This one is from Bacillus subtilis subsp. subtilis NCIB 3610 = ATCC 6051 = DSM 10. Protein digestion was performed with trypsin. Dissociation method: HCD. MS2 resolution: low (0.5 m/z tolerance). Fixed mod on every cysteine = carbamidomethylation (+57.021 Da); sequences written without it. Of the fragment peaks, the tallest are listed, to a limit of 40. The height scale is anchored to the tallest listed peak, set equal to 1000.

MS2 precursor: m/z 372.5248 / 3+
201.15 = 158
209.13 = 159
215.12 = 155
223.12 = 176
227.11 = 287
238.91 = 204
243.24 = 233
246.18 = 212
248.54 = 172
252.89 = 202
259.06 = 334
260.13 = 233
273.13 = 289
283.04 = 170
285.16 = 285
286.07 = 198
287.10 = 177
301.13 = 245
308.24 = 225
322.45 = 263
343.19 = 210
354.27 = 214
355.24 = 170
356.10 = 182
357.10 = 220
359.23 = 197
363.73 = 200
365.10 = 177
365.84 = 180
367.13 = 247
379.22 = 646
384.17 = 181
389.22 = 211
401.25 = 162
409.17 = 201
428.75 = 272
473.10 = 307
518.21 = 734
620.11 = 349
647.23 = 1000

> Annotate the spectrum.
359.23 y3 +VLK, 248.54 y4++ +H, 322.45 y5++ +F, 301.13 b2 +HY, 473.10 b4 +GD, 620.11 b5 +F, 379.22 b6++ +H, 428.75 b7++ +V, 283.04 b2-H2O, 273.13 a2

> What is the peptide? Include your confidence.
* HYGDFHVLK (95%)

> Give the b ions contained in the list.
b2, b4, b5, b6 and b7.

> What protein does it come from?
Glutamine transport ATP-binding protein GlnQ (glnQ, O34677), residues 10 to 18.